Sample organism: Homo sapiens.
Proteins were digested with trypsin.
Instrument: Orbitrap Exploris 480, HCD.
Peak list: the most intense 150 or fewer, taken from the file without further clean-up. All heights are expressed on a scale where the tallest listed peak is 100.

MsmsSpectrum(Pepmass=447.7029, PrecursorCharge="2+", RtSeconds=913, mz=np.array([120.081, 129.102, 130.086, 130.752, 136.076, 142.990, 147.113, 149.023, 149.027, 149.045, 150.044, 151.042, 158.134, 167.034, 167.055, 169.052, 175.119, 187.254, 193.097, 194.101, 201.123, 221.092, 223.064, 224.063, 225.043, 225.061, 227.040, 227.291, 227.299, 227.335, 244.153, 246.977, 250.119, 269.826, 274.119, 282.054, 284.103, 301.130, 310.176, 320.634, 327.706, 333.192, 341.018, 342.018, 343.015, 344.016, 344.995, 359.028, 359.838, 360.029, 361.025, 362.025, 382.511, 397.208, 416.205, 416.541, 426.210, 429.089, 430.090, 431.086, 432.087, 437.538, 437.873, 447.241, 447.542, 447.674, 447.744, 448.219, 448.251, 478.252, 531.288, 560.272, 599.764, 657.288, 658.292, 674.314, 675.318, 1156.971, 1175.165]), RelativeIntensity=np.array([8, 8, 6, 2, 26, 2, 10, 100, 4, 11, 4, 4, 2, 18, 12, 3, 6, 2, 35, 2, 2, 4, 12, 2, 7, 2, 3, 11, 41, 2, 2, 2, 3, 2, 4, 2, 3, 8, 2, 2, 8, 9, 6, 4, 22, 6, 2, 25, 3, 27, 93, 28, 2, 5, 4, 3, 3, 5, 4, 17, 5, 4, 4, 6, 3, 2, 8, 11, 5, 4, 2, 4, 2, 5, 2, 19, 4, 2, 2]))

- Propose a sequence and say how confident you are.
  GYNYSYK - confident, 99%

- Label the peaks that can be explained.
  129.102 y1-H2O; 130.086 y1-NH3; 136.076 Y immonium; 147.113 y1; 193.097 a2; 194.101 a2 isotope; 221.092 b2; 310.176 y2; 397.208 y3; 560.272 y4; 657.288 y5-NH3; 658.292 y5-NH3 isotope; 674.314 y5; 675.318 y5 isotope

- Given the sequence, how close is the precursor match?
  With a calculated m/z of 447.7032, the error comes to -0.8 ppm.

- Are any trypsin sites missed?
  Zero missed sites.

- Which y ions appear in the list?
  y1, y2, y3, y4 and y5.

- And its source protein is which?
  Ficolin-2 (FCN2, Q15485), residues 298 to 304.